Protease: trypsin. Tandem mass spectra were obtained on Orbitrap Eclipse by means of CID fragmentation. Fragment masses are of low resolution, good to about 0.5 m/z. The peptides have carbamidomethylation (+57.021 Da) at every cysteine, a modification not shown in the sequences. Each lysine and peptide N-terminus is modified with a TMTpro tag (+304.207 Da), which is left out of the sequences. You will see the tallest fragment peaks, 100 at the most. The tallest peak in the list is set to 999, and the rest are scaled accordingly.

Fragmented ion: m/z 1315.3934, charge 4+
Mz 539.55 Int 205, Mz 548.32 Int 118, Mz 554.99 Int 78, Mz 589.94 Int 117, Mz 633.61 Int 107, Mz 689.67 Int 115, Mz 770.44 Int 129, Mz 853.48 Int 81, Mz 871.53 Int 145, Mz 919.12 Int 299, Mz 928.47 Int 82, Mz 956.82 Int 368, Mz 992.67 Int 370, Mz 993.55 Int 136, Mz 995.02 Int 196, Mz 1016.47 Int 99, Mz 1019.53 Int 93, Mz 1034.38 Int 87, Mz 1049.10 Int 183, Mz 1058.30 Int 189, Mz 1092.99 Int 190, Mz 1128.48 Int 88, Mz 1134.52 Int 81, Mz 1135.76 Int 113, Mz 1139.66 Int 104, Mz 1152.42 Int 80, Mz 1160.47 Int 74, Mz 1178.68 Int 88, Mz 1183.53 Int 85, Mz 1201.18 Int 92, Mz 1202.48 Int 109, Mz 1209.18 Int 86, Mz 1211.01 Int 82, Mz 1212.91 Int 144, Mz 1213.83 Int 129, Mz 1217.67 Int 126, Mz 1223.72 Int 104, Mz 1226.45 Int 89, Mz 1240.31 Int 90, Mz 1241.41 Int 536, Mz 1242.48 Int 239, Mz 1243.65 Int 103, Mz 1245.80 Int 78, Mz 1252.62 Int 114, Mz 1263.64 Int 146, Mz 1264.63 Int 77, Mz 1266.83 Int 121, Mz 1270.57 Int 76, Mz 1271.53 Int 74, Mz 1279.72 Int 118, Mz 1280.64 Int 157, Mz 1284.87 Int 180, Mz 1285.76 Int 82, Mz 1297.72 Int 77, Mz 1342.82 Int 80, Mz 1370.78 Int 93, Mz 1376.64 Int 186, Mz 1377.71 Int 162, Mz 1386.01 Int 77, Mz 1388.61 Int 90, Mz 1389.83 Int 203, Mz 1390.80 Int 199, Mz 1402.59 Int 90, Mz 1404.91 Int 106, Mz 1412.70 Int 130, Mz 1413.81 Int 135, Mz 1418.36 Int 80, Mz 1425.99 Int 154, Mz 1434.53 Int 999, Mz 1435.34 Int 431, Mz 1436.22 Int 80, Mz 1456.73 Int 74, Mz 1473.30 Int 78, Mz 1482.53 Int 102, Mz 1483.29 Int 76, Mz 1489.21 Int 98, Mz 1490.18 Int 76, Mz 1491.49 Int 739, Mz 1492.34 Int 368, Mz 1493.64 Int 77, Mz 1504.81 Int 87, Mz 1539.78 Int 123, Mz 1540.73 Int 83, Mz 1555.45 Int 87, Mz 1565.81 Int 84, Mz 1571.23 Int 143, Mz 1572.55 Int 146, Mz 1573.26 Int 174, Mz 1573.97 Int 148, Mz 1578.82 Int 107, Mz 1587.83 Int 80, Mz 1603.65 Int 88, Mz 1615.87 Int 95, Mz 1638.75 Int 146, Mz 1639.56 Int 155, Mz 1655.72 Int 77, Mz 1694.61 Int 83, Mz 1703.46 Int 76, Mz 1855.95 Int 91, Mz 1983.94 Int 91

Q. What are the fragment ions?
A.
  1434.53 y21^2
  1491.49 y22^2
  1241.41 y17^2
  992.67 b14^2
  956.82 y21^3
  539.55 y4^2
  1389.83 b21^2
  1376.64 b9
  1284.87 y18^2
  1573.26 y23^2
  1377.71 b9 13C
  1263.64 b8
  1638.75 y24^2
  1212.91 y16^2
  1539.78 b10
  1279.72 b19-H2O^2
  548.32 y2
  589.94 y5^2
  1135.76 y25^3
  1202.48 y27^3
  1578.82 y9
  633.61 y6^2
  1019.53 b6
  1983.94 b14
  1178.68 y5
  1540.73 b10 13C
  1134.52 b7
  1418.36 b22^2
  1587.83 b25-H2O^2
  1264.63 b8 13C
  1386.01 y20^2

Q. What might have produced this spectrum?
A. EVEEDLDELYDSLEMYNPSDSGPEMEETESILSTPKPK (prob. 0.99)

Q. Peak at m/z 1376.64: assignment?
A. The peak at m/z 1376.64 is b9: the first 9 residues (EVEEDLDEL), charge 1+.